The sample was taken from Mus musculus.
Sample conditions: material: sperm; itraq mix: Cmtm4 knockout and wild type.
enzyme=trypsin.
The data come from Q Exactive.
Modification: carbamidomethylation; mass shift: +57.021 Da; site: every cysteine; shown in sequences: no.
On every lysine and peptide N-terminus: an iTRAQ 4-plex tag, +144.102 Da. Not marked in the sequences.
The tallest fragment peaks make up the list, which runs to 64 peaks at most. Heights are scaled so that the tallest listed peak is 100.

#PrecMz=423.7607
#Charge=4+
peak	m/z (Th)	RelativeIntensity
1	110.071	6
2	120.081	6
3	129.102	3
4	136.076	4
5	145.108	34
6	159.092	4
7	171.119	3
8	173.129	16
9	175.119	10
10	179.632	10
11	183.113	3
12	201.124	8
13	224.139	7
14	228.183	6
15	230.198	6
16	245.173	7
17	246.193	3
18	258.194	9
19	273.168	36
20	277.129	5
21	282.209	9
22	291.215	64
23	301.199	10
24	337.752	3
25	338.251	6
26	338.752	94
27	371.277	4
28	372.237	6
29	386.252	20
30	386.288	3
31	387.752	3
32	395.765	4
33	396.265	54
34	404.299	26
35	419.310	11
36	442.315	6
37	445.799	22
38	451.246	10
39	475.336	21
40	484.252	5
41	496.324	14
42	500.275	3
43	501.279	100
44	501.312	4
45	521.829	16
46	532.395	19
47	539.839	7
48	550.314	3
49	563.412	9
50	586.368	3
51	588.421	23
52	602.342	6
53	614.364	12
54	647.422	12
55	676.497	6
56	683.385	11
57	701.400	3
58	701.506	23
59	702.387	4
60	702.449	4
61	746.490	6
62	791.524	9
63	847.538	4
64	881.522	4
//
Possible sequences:
1. QIDLSTVDLKK (confident)
Modifications: only the fixed ones
Chemical formula: C67[13C]9H134N17[15N]3O22
Calculated mass: 1691.0195 Da
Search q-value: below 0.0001
Protein's organism: Mus musculus
Observed mass: 1691.014 Da
Annotated peaks: 501.279 [b3+]; 338.752 [y3++]; 291.215 [y1+]; 396.265 [y4++]; 273.168 [b1+]; 145.108 [whole tag]; 445.799 [y5++]; 386.252 [b2+]; 173.129 [int(LS-CO)]; 496.324 [y6++]; 614.364 [b4+]; 683.385 [b5-H2O+]; 282.209 [y2++]; 563.412 [y2+]; 791.524 [y4+]; 201.124 [int(LS)]; 245.173 [a1+]; 539.839 [y7++]; 676.497 [y3+]; 484.252 [b3-NH3+]; 501.312 [int(DLK)]; 183.113 [int(LS-H2O)]; 701.400 [b5+]; 586.368 [a4+]; 387.752 [y4-NH3++]; 386.288 [int(LK)]